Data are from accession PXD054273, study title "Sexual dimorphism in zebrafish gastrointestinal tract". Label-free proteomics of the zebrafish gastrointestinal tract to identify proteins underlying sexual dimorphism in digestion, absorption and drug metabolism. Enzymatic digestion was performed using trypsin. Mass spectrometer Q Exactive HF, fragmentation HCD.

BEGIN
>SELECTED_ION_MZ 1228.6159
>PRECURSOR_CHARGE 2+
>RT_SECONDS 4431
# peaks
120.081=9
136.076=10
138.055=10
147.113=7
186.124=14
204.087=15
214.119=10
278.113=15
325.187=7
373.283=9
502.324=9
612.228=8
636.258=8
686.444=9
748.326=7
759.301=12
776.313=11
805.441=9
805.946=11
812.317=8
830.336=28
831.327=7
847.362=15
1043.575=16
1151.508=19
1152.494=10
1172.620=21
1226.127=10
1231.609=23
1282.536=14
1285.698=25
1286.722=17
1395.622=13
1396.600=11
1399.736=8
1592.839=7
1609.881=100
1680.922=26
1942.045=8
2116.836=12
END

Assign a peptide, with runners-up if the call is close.
NVGDEGGFAPNILENNEALELLK
P(correct): 0.99

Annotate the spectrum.
120.081	Imm-F
147.113	y1
186.124	a2
214.119	b2
325.187	int. PNI
373.283	y3
502.324	y4
612.228	b7-NH3
686.444	y6
748.326	a8
759.301	b8-NH3
776.313	b8
805.441	y14++
805.946	y14++ M+1
830.336	b9-NH3
847.362	b9
1043.575	y9
1172.620	y10
1285.698	y11
1592.839	y14-NH3
1609.881	y14
1680.922	y15
1942.045	y18

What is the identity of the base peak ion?
The m/z 1609.881 peak is y14, meaning the last 14 residues (PNILENNEALELLK), charge 1+.

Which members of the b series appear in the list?
b2, b8 and b9.

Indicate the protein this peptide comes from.
Beta-enolase isoform X1 (eno3, A0AC58IJ50), residues 206 to 228.